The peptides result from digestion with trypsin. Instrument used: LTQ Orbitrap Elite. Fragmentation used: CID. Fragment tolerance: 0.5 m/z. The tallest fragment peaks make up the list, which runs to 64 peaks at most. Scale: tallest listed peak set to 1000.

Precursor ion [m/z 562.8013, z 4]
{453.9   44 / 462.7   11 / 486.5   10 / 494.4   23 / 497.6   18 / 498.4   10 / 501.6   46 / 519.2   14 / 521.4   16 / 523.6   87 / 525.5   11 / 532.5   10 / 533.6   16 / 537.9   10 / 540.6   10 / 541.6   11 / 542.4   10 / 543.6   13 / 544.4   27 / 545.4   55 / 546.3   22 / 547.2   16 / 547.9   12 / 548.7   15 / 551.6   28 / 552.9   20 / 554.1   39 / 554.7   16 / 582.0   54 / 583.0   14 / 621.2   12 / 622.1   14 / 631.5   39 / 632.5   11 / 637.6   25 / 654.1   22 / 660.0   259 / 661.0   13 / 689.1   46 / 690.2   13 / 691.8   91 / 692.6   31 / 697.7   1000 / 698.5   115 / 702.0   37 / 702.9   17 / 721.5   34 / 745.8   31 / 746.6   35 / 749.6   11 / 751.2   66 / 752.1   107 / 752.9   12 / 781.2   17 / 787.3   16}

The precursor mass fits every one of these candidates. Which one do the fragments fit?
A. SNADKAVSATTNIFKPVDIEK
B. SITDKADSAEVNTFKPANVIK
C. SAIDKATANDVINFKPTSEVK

Answer: C
Matched b and y fragment ions: 9 for A, 4 for B and 16 for C.

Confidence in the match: 99%
Marked peaks: 582.0 y10 2+, 631.5 y11 2+ +V, 689.1 y12 2+ +D, 660.0 y18 3+, 697.7 y19 3+ +I, 494.4 b10 2+